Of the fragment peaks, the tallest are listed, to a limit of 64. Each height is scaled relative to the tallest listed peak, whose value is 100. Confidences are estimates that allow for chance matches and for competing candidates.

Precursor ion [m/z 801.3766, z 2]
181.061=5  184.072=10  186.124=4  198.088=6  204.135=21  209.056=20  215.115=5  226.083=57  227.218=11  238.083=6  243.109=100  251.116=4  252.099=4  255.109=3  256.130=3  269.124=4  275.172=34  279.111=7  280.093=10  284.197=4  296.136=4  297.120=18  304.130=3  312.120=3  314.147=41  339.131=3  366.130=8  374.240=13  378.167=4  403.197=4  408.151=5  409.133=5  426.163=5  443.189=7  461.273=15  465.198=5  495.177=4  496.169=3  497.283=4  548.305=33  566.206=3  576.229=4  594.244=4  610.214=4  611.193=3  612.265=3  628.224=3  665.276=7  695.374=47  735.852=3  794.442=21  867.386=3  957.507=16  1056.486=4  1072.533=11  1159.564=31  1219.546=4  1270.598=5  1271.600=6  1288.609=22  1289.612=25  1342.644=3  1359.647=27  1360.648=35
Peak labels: 204.14 is y2, 275.17 is y3, 374.24 is y4, 461.27 is y5, 548.31 is y6, 695.37 is y7, 794.44 is y8, 957.51 is y9, 1072.53 is y10, 1159.56 is y11, 1288.61 is y12, 1359.65 is y13, 243.11 is b2, 314.15 is b3, 443.19 is b4, 186.12 is y2-18, 1270.60 is y12-18, 226.08 is b2-17, 296.14 is b3-18, 297.12 is b3-17, 426.16 is b4-17, 628.22 is b6-17, 215.12 is a2, 366.13 is int SDY, 378.17 is int DYV, 465.20 is int SDYV, 495.18 is int ESDY, 1271.60 is y12-18 iso1, 1289.61 is y12 iso1, 1360.65 is y13 iso1
Best match: NQAESDYVFSSVAGK (confidence 99%)
Modifications: none | Formula: C69H104N18O26 | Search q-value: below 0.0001 | Protein match: Protein angel homolog 1 (angel1, A0A8M9Q6S3) | Measured neutral mass: 1600.739 Da | Residues the ladder does not order: N1-Q2, G14-K15

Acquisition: Organism(s): Danio rerio. The digest was prepared with trypsin. Fragmentation was carried out by HCD.